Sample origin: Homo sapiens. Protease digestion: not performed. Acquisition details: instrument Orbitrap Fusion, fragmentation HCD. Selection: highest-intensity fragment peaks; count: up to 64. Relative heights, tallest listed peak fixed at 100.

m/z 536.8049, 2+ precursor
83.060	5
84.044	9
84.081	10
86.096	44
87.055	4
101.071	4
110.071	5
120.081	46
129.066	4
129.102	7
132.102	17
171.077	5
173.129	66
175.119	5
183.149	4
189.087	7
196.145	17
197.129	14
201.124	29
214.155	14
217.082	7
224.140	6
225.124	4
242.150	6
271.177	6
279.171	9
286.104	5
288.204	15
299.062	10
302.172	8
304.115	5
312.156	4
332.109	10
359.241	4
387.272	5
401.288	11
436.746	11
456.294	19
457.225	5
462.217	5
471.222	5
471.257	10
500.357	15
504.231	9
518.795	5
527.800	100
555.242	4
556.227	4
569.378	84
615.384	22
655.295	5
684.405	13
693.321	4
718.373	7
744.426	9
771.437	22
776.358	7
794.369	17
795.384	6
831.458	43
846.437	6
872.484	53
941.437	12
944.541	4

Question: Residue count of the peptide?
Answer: Length: 10 residues.

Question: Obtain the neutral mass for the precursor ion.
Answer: 1071.595 Da = 2 × (m/z − 1.00728).

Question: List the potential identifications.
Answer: SLTSDPLARL
Confidence: high

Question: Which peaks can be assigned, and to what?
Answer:
- 132.102: y1
- 288.204: y2
- 359.241: y3
- 569.378: y5
- 684.405: y6
- 771.437: y7
- 872.484: y8
- 436.746: y8(2+)
- 201.124: b2
- 302.172: b3
- 504.231: b5
- 471.257: b9(2+)
- 271.177: y2-NH3
- 173.129: a2
- 527.800: prec-H2O(2+)
- 171.077: internal TS-H2O
- 189.087: internal TS
- 286.104: internal TSD-H2O
- 304.115: internal TSD
- 86.096: immonium L/I
Another precursor seems to contribute: QLSEDVIRL (2+), giving b2 242.150, y3 401.288, y4 500.357, y5 615.384, y6 744.426, y7 831.458, y8 944.541